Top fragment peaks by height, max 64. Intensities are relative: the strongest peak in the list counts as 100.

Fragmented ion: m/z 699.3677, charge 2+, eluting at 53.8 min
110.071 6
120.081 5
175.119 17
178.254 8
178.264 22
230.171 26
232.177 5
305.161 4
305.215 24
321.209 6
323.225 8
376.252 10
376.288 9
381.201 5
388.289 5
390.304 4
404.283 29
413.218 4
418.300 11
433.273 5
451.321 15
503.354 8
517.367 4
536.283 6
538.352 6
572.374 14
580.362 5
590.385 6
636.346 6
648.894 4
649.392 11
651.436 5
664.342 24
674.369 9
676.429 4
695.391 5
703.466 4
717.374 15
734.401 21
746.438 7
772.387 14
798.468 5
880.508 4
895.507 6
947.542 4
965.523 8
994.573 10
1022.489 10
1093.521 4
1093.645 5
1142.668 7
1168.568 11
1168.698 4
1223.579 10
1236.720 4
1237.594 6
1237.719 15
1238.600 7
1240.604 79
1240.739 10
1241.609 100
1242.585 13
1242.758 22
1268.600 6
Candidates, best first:
- [TMTpro]-AC[Carbamidomethyl]QPPFAFR - 0.95
Modifications: a TMTpro tag on the N-terminus and carbamidomethylation on C2 | Molecular formula: C58[13C]7H97N15[15N]2O15S | Precursor error: -2.7 ppm | Source protein: Integrin beta-2 (Itgb2, P11835) | Taxon: Mus musculus | Neutral mass: 1396.721 Da | Order not fixed by the main ion series: P4-F8
Fragment matches:
- b3, 664.342
- whole tag, 305.215
- y6, 734.401
- y1, 175.119
- y6-17, 717.374
- y8, 1022.489
- b1, 376.252
- b2, 536.283
- a3, 636.346
- immonium F, 120.081
- y2-17, 305.161

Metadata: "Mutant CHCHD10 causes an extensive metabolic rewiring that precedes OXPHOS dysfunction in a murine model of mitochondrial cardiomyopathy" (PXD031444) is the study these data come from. Species of origin: Mus musculus. The sample: material: heart. Proteins were cut into peptides with trypsin. Run on Orbitrap Fusion Lumos, fragmented with HCD.